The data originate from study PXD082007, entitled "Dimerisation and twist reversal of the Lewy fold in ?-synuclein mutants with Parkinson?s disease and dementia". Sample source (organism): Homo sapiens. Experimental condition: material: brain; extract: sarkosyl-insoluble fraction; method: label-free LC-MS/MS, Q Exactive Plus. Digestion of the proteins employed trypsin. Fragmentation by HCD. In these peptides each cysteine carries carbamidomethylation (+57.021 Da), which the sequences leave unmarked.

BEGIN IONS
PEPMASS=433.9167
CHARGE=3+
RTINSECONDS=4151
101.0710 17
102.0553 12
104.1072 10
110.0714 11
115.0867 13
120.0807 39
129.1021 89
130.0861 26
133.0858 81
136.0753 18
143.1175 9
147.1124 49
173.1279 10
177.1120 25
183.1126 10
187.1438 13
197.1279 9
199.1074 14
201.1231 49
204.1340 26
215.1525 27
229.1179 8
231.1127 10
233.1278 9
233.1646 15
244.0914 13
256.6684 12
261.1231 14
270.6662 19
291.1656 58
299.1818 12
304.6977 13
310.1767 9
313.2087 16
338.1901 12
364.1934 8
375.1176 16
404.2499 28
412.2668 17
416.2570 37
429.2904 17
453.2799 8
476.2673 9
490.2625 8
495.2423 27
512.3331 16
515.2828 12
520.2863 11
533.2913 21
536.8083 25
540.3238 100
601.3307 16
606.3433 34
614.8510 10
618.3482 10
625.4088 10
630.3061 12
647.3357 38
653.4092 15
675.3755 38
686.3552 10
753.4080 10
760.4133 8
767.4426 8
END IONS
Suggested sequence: AARLQINELSGK [firm, 99%]
Elemental formula: C55H98N18O18 | Precursor error: -1.8 ppm | Bonds covered: 10 of 11 | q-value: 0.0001 | Source protein: Microtubule cross-linking factor 3 (MTCL3, Q5TF21) | Residues: 707-718 | Observed mass: 1298.728 Da
Peak identities: b5 (540.3238), y1-H2O (129.1021), y3 (291.1656), y1 (147.1124), y6 (647.3357), y11-NH3++ (606.3433), y4 (404.2499), y2 (204.1340), y1-NH3 (130.0861), y5 (533.2913), b5++ (270.6662), immonium Q (101.0710), b4 (412.2668), a5 (512.3331), b6 (653.4092), a2 (115.0867), b3 (299.1818), y6-NH3 (630.3061), y5-H2O (515.2828), immonium E (102.0553), a6 (625.4088), y11++ (614.8510), y7 (760.4133), b7 (767.4426)